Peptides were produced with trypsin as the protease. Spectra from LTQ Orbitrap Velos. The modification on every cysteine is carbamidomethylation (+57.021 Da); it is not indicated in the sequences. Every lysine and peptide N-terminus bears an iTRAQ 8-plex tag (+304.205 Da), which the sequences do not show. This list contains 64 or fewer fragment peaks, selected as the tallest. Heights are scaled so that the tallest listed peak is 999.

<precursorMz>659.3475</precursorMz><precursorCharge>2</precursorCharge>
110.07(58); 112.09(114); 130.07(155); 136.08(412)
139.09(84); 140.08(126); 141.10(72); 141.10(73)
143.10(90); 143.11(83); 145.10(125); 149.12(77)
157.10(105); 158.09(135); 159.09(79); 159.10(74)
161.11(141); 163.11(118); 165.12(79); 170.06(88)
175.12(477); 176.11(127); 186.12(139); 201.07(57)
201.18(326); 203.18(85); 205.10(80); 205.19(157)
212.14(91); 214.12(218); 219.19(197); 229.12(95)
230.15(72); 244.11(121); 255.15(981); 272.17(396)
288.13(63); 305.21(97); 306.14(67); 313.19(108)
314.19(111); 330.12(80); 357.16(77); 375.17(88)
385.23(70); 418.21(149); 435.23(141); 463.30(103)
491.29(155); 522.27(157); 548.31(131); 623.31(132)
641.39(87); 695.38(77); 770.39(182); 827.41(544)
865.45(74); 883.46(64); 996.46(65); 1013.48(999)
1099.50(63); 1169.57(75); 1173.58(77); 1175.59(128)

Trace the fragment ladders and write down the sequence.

Precursor: m/z 659.3475; charge: 2+; neutral mass: 1316.680 Da.

In the y series, reading runs from the C-terminus and begins at water plus a proton (19.018):
y1 175.12: +156.10 = R
y2 272.17: +97.05 = P
y3 435.23: +163.06 = Y
y4 522.27: +87.04 = S
y5 623.31: +101.04 = T
y6 770.39: +147.08 = F
y7 827.41: +57.02 = G
From the final y ion to the full peptide (MH+): 490.28 = W with the terminal +304.21

b ions, from the N-terminus, starting at a proton (1.007):
b1 491.29: +490.28 = W with the terminal +304.21
b2 548.31: +57.02 = G
b3 695.38: +147.07 = F
b5 883.46: +188.08 = tentatively G + M, or S + T, order unknown
From the final b ion to the full peptide (MH+, water subtracted): 416.22 = an unresolved gap

WGFTSYPR, calculated mass 1316.682 Da, is the peptide that was matched.

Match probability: 0.99
Ions assigned: imm. R-NH3 112.09, imm. Y 136.08, y1-NH3 158.09, imm. W 159.09, y1 175.12, int GF 205.10, y2-NH3 255.15, y2 272.17, int GFT-H2O 288.13, cleaved tag 305.21, int GFT 306.14, y3-NH3 418.21, y3 435.23, a1 463.30, b1 491.29, y4 522.27, b2 548.31, y5 623.31, b3 695.38, y6 770.39, y7 827.41, b5-H2O 865.45, b5 883.46